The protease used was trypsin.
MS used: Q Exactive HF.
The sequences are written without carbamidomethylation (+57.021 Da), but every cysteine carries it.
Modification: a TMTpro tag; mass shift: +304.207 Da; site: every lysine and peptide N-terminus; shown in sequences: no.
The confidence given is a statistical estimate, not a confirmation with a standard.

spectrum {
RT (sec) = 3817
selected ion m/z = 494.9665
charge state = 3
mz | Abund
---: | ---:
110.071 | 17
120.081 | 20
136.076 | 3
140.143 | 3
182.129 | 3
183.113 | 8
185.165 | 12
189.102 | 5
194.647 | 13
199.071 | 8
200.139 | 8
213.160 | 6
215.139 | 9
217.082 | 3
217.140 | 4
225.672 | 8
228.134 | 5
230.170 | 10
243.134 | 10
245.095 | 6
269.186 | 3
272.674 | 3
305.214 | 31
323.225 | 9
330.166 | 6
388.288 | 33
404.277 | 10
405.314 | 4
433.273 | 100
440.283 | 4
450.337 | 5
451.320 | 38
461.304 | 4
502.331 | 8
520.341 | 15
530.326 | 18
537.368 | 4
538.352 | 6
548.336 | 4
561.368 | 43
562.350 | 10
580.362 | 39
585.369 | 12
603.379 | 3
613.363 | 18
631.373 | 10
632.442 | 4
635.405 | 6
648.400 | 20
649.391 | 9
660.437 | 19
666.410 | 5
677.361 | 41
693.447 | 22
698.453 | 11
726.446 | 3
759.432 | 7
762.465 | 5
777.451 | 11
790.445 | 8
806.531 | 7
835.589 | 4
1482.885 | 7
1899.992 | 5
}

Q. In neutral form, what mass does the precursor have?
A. Result 1481.878 Da; calc: (m/z − 1.00728) × 3.

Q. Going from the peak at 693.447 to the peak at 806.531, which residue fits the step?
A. The residue mass of leucine or isoleucine (L/I) is 113.084, which matches the gap of 113.084.

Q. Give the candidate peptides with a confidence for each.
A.
- QPM(+15.99)ILEK (confidence 99%)

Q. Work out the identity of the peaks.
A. 433.273 b1; 677.361 b3; 580.362 y2; 451.320 y1; 305.214 tag ion; 693.447 y3; 530.326 b2; 613.363 b3-CH4SO; 562.350 y2-H2O; 502.331 a2; 790.445 b4; 1482.885 prec; 806.531 y4; 726.446 b4-CH4SO

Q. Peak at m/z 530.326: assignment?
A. That's b2 at m/z 530.326, in other words the first 2 residues (QP), charge 1+.